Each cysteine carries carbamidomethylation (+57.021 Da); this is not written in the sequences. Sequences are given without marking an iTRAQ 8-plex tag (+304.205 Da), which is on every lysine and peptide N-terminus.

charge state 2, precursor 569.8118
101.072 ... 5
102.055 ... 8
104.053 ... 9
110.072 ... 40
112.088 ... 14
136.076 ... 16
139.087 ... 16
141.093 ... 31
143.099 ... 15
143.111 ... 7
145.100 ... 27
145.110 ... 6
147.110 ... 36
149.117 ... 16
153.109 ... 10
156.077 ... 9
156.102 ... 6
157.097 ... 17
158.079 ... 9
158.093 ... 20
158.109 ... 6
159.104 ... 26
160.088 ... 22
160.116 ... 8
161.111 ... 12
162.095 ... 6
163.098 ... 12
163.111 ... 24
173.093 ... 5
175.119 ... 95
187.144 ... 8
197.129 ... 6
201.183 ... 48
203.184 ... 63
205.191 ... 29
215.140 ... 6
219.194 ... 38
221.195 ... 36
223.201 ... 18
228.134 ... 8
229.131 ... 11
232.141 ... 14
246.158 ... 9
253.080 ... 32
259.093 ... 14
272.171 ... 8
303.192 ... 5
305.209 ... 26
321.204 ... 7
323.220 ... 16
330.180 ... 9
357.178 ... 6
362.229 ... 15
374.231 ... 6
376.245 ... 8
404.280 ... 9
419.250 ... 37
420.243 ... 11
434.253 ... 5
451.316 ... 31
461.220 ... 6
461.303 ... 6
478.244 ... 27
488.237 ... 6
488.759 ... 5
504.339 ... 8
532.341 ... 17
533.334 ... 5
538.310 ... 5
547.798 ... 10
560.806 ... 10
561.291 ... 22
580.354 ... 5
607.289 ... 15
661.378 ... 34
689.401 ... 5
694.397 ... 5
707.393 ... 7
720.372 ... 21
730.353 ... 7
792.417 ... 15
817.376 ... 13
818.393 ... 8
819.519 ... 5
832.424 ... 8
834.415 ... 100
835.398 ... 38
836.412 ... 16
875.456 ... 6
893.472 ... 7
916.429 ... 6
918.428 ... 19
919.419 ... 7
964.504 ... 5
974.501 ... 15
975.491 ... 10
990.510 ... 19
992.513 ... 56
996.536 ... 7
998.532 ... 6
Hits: {"NLEMTAR": "very strong, 98%"}
Modified residues: only the fixed ones
Chemical formula: C40[13C]7H83N14[15N]O15S
Share of listed intensity explained: 20%
Backbone bonds with an ion: 6 of 6
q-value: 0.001
Source protein: Angiotensin-converting enzyme (C7M84_002895, A0A3R7PPB7)
Residues: 13-19
Species: Penaeus vannamei
Termini: one end was not made by the enzyme
Labelled peaks:
* 102.06 = imm. E
* 104.05 = imm. M
* 112.09 = imm. R-NH3
* 158.09 = y1-NH3+
* 175.12 = y1+
* 229.13 = y2-NH3+
* 246.16 = y2+
* 330.18 = y3-NH3+
* 461.22 = y4-NH3+
* 478.24 = y4+
* 532.34 = b2+
* 560.81 = precursor-H2O++
* 607.29 = y5+
* 661.38 = b3+
* 720.37 = y6+
* 792.42 = b4+
* 875.46 = b5-H2O+
* 893.47 = b5+
* 964.50 = b6+

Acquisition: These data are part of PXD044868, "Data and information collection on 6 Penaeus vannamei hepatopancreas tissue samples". Organism of origin: Penaeus vannamei. Sample conditions: material: hepatopancreas; treatment: white spot syndrome virus infection; time: 12 h post infection. The digest was prepared with trypsin. The instrument in this experiment was Q Exactive HF.